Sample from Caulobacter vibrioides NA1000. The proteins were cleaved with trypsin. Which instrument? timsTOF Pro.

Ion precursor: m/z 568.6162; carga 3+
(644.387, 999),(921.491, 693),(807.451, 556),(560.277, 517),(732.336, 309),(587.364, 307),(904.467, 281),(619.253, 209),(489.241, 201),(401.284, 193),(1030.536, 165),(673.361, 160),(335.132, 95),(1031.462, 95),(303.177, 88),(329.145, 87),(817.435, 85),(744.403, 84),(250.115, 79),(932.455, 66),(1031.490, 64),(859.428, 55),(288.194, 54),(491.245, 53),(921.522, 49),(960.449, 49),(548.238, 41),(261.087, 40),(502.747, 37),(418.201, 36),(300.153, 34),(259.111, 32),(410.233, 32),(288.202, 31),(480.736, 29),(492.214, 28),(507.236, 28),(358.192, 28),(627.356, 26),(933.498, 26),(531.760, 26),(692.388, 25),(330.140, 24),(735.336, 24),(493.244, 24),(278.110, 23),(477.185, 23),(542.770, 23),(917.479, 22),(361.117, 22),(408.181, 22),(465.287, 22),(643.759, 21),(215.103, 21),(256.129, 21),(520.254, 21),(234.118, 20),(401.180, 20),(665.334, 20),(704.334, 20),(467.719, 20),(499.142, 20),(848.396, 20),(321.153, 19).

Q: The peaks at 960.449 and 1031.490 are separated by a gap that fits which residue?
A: The residue matching the gap of 71.041 is alanine (A), residue mass 71.037.

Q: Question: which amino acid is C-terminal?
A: Arginine, written R.

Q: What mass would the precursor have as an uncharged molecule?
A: 1702.827 Da = 3 × (m/z − 1.00728).

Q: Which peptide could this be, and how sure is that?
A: MRTDDLIDALAADAGR
P(correct): 0.99
Could also be: n/a

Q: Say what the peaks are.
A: [(560.277, "y6"), (732.336, "b6"), (619.253, "b5"), (489.241, "y5"), (673.361, "y7"), (303.177, "y3"), (744.403, "y8"), (932.455, "a8"), (1031.490, "b9"), (859.428, "y9"), (960.449, "b8"), (418.201, "y4"), (480.736, "b8^2+"), (507.236, "b9-H2O^2+"), (401.180, "y4-NH3")]
Probably co-isolated: DVNYGWLIR (2+, m/z 568.30): b2 215.103, y2 288.202, b3 329.145, y4 587.364, y5 644.387, y6 807.451, b7 848.396, y7 921.491